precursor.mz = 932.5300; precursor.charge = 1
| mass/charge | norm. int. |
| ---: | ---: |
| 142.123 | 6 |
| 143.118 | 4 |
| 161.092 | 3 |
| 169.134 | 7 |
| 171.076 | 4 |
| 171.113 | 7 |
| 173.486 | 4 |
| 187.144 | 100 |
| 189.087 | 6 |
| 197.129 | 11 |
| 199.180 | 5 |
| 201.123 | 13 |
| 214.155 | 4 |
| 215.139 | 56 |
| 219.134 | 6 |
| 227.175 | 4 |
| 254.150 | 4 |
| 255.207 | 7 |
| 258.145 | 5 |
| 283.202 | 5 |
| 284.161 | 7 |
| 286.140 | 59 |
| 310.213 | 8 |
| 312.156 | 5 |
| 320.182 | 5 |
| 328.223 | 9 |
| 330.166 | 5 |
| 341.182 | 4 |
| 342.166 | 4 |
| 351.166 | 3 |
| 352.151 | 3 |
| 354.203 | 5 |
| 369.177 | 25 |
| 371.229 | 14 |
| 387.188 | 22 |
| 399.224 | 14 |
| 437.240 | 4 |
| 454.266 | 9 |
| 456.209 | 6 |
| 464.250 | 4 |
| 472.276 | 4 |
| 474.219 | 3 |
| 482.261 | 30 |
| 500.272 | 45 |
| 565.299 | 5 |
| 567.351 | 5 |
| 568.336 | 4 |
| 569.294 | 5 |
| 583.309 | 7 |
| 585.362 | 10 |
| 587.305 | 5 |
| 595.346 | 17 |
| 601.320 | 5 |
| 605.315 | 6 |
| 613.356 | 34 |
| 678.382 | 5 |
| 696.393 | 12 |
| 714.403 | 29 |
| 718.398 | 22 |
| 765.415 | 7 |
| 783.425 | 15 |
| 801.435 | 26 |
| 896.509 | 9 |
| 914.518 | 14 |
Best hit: TILGDITSI (confident, 99%)
Modified residues: none
Chemical formula: C41H73N9O15
Calculated mass: 931.5226 Da
Matched intensity: 75%
Source protein: Fermitin family homolog 2 (FERMT2, Q96AC1)
Organism: Homo sapiens
Stretches of unproven order: T1-I2, G4-D5
Fragment annotation: 143.118 = LG-CO internal; 161.092 = TS-CO internal; 171.076 = TS-H2O internal; 171.113 = LG internal; 187.144 = a2; 189.087 = TS internal; 199.180 = IL-CO internal; 201.123 = y2-H2O; 215.139 = b2; 219.134 = y2; 227.175 = IL internal; 286.140 = LGD internal; 312.156 = DIT-H2O internal; 320.182 = y3; 328.223 = b3; 330.166 = DIT internal; 387.188 = GDIT internal; 399.224 = ILGD internal; 472.276 = a5; 482.261 = b5-H2O; 500.272 = b5; 585.362 = a6; 587.305 = y6-H2O; 595.346 = b6-H2O; 605.315 = y6; 613.356 = b6; 696.393 = b7-H2O; 714.403 = b7; 718.398 = y7; 783.425 = b8-H2O; 801.435 = b8; 914.518 = precursor-H2O

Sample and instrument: Source species: Homo sapiens. The sample: run type: fraction series; strain: SK-N-MC expressing HLA-A*02:01; material: cells; health: Ewing sarcoma; treatment: interferon gamma; dose: 100 IU/mL; time: 24 h; extract: HLA class I peptides (bb7.2 immunoprecipitation); fraction: 2. Take into account that no protease digestion was applied to these peptides. Fragmentation was carried out by HCD, with Orbitrap Fusion as the instrument.